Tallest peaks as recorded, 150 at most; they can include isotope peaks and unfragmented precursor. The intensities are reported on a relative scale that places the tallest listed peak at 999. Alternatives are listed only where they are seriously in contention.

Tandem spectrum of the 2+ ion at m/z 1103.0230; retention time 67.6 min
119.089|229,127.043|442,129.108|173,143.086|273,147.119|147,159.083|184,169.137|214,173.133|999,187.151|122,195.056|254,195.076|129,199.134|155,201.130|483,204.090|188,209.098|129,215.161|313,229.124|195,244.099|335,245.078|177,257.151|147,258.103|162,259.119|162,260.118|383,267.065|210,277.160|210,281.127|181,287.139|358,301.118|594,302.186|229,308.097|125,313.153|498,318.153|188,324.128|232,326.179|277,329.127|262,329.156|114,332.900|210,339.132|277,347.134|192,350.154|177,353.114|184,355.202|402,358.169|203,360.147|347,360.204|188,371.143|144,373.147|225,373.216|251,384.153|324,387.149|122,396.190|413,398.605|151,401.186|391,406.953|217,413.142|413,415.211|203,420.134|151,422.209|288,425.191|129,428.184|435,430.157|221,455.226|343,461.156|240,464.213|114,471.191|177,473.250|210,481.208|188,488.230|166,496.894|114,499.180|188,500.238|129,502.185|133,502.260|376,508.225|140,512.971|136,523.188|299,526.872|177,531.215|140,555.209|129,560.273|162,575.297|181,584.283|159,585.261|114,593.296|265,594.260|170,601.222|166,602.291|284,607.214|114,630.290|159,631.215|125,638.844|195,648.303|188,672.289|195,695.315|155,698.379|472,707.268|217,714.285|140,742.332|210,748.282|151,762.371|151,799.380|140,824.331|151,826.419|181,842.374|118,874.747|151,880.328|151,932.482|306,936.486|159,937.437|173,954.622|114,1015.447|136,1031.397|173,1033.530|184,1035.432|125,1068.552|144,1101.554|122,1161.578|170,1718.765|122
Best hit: SLTGQDEEPSQTSFPVEEPK [90%]
PTMs: none | Formula: C94H145N23O38 | Observed mass: 2204.031 Da | Residues whose order the peaks leave open: S1-L2, G4-Q5, E7-S10, S13-F14, P15-V16, E18-P19
Marked peaks: 173.133 a2+, 201.130 b2+, 698.379 y6+, 355.202 y3-H2O+, 502.260 y4+, 932.482 y8+, 602.291 b6+, 373.216 y3+, 302.186 b3+, 1033.530 y9+, 1161.578 y10+, 584.283 b6-H2O+, 147.119 y1+, 714.285 b7-NH3+, 1718.765 y15+, 842.374 b8-H2O+, 585.261 b6-NH3+

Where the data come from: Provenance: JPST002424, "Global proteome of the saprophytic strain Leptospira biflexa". The digestion used trypsin. Acquisition instrument: Q Exactive.